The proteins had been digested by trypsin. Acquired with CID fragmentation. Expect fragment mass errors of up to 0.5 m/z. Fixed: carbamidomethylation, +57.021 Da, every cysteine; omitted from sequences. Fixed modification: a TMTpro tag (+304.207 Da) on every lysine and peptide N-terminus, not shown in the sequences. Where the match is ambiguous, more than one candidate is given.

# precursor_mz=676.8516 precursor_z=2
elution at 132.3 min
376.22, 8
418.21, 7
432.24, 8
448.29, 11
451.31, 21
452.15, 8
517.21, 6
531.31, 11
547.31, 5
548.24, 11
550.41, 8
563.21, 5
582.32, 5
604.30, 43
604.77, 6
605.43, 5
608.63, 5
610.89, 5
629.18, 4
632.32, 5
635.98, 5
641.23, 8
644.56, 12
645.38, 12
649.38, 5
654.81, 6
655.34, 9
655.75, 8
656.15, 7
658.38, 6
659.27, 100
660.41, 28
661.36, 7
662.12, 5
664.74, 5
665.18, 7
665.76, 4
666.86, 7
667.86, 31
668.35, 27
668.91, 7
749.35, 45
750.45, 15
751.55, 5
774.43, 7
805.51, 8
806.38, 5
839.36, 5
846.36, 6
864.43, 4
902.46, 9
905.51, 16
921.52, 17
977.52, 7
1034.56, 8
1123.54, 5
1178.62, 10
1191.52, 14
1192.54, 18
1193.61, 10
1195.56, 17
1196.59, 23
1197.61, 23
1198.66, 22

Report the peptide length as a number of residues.
It has 9 residues.

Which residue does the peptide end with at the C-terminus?
That is arginine (R).

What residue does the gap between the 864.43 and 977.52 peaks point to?
Between the peaks lies a gap of 113.09, matching leucine or isoleucine (L/I), for which the residue mass is 113.08.

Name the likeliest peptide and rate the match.
ALDTSEQER 98%

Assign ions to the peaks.
ion	m/z
y6	749.35
b3	604.30
precursor-H2O(2+)	667.86
b6	921.52
y6 isotope	750.45
b8	1178.62
y3	432.24
b1	376.22
b5-H2O	774.43
y8	977.52
y7-H2O	846.36
y7	864.43

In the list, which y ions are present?
y3, y6, y7 and y8.

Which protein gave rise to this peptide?
E3 ubiquitin-protein ligase RFWD3 (RFWD3, Q6PCD5), residues 349 to 357.

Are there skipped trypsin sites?
It has none.

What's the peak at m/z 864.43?
m/z 864.43 is assigned as y7, that is, the last 7 residues (DTSEQER), charge 1+.